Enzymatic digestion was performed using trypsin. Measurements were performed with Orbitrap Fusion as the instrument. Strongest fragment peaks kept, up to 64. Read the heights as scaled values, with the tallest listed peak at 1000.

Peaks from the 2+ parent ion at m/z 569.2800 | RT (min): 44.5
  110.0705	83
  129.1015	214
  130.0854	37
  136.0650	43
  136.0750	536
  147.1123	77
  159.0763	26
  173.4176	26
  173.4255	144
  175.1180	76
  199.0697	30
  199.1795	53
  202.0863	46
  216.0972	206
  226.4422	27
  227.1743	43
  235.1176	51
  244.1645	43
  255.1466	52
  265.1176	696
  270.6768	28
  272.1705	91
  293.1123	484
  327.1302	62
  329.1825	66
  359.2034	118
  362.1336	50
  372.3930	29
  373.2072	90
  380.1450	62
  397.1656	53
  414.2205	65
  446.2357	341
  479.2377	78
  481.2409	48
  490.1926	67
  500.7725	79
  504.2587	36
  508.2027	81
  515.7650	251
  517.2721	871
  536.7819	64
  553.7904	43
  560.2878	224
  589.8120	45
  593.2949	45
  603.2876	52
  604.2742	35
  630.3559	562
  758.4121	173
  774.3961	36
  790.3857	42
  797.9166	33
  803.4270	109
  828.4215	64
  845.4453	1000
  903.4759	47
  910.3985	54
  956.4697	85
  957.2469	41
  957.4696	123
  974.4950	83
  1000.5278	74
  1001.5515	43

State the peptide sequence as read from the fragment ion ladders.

Given a precursor m/z of 569.2800 and a charge of 2+, the neutral mass equals 1136.545 Da.

From a start of water plus a proton (19.018), the y ions read from the C-terminal end:
y1 175.1180: +156.1002 = R
y2 272.1705: +97.0525 = P
y3 359.2034: +87.0329 = S
y4 446.2357: +87.0323 = S
y5 517.2721: +71.0364 = A
y6 630.3559: +113.0838 = L/I
y7 758.4121: +128.0562 = Q
y8 845.4453: +87.0332 = S
y9 974.4950: +129.0497 = E
Final y -> MH+: 163.06 = Y

b ladder as read from the N-terminus, with a proton (1.007) as the base:
b2 293.1123: +292.1050 = possibly E + Y
b3 380.1450: +87.0327 = S
b4 508.2027: +128.0577 = Q

So the match is YESQIASSPR, and its mass works out to 1136.546 Da. The ladders do not distinguish L from I.

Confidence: 99%
Explained peaks: [(175.1180, "y1"), (272.1705, "y2"), (359.2034, "y3"), (446.2357, "y4"), (517.2721, "y5"), (630.3559, "y6"), (758.4121, "y7"), (845.4453, "y8"), (974.4950, "y9"), (293.1123, "b2"), (380.1450, "b3"), (508.2027, "b4"), (255.1466, "y2-NH3"), (828.4215, "y8-NH3"), (414.2205, "y8-H2O^2"), (956.4697, "y9-H2O"), (957.4696, "y9-NH3"), (479.2377, "y9-NH3^2"), (362.1336, "b3-H2O"), (490.1926, "b4-H2O"), (265.1176, "a2"), (159.0763, "internal AS"), (216.0972, "internal SQ"), (329.1825, "internal SQI"), (136.0750, "Y immonium")]